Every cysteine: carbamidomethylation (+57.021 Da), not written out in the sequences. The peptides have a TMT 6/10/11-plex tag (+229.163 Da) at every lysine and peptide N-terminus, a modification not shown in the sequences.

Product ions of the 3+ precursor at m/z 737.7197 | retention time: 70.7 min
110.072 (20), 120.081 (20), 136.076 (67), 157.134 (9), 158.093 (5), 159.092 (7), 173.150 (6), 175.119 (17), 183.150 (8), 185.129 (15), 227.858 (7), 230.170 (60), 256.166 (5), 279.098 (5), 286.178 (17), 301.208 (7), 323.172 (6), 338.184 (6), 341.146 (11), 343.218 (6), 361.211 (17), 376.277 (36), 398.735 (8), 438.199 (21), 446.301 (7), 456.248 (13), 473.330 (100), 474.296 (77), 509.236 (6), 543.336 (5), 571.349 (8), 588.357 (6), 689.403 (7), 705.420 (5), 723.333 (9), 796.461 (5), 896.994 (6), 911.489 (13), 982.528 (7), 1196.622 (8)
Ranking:
#1 MLPPQDAVDYYTDPK (prob. 99%)
PTMs: only the fixed ones
Molecular formula: C95[13C]8H157N19[15N]2O30S
Theoretical neutral mass: 2210.1335 Da
Bond coverage: 11 of 14
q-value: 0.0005
From protein: Large ribosomal subunit protein uL15m (mRpL15, Q8T9L3)
Position in protein: 203-217
Organism: Drosophila melanogaster
Order not fixed by the main ion series: P4-Q5, V8-D9
Labelled peaks: {"376.277": "y1", "473.330": "y2", "588.357": "y3", "689.403": "y4", "361.211": "b1", "474.296": "b2", "571.349": "b3", "796.461": "b5", "911.489": "b6", "982.528": "b7", "1196.622": "b9", "446.301": "a2", "279.098": "int. DY", "323.172": "int. PPQ", "341.146": "int. PQD", "438.199": "int. PPQD", "509.236": "int. PPQDA", "136.076": "Y immonium", "230.170": "cleaved tag"}

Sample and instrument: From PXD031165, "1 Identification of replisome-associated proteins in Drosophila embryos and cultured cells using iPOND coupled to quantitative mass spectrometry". The sample under study is from Drosophila melanogaster. The peptides result from digestion with trypsin. Precursors were fragmented using HCD.